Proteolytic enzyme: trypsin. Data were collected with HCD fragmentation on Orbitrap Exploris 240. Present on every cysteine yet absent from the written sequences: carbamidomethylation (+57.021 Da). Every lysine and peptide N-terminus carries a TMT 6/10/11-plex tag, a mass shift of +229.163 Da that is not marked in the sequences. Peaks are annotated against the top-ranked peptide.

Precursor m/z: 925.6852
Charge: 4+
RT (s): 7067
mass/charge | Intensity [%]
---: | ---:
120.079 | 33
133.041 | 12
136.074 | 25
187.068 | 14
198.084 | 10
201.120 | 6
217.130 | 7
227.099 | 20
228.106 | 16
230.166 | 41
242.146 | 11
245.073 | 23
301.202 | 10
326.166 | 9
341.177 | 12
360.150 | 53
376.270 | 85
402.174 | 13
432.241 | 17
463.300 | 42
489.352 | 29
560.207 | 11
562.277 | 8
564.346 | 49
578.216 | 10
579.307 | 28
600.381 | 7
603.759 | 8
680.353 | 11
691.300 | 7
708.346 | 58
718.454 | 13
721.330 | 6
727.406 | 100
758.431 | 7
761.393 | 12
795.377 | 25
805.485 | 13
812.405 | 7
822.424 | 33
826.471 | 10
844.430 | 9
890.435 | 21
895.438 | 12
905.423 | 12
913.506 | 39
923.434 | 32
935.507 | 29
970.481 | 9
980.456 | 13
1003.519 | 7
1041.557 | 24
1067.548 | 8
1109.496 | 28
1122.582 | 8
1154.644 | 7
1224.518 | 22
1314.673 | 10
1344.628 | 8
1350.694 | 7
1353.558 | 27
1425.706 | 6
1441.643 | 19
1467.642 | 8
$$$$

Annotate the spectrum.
{"120.08": "immonium F", "133.04": "immonium C(cam)", "136.07": "immonium Y", "187.07": "int. GE", "201.12": "int. SI", "230.17": "whole tag", "242.15": "int. IQ", "245.07": "int. ED", "301.20": "b1", "360.15": "int. PFD", "376.27": "y1", "402.17": "int. IQC", "432.24": "b2", "463.30": "y2", "564.35": "y3", "578.22": "int. PFDMS", "579.31": "b3", "680.35": "a4", "691.30": "int. PFDMSI", "708.35": "b4", "727.41": "y4", "795.38": "b5", "826.47": "y5", "895.44": "a6", "905.42": "b6-H2O", "913.51": "y6", "923.43": "b6", "980.46": "b7", "1041.56": "y7", "1109.50": "b8", "1154.64": "y8", "1224.52": "b9", "1314.67": "y9", "1353.56": "b10", "1425.71": "y10-NH3"}

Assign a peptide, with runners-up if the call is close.
AMFESQGEDELTPFDMSIQCIQSVYTSK (confidence 99%)

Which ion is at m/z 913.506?
The peak at m/z 913.506 is assigned to y6, which represents the last 6 residues (SVYTSK), charge 1+.

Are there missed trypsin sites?
No, none.